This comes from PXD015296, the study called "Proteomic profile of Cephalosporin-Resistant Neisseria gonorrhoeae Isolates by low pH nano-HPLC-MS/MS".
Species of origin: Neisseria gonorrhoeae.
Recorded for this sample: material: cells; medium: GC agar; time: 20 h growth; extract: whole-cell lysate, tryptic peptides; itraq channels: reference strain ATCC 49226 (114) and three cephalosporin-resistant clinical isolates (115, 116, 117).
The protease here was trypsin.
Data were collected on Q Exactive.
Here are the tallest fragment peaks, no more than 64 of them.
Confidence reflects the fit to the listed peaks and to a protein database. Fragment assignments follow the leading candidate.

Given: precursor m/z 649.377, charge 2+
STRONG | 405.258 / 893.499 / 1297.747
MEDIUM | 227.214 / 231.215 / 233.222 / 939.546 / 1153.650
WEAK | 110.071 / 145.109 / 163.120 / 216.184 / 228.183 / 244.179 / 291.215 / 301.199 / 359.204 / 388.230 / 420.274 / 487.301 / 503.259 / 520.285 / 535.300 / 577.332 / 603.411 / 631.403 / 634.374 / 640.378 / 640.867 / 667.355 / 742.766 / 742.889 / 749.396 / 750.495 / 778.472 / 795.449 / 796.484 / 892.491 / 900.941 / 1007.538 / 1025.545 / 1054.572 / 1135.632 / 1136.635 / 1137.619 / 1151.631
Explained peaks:
291.22 y(1)
405.26 y(2)
520.29 y(3)
667.36 y(4)
939.55 y(5)
1054.57 y(6)
244.18 b(1)
359.20 b(2)
631.40 b(3)
778.47 b(4)
893.50 b(5)
1007.54 b(6)
388.23 y(2)-NH3
503.26 y(3)-NH3
216.18 a(1)
603.41 a(3)
640.38 precursor-H2O^2
640.87 precursor-NH3^2
1297.75 precursor
535.30 int. DK(+144.10)F
145.11 cleaved tag
Candidates:
  (+144.10)-VDK(+144.10)FN(+0.98)NK(+144.10) - 99%
PTMs: an iTRAQ 4-plex tag on the N-terminus, an iTRAQ 4-plex tag on K3, deamidation on N5 and an iTRAQ 4-plex tag on K7
Calculated mass: 1296.7403 Da
Cleavages seen: 6 of 6
Protein's organism: Neisseria gonorrhoeae
Order not fixed by the main ion series: none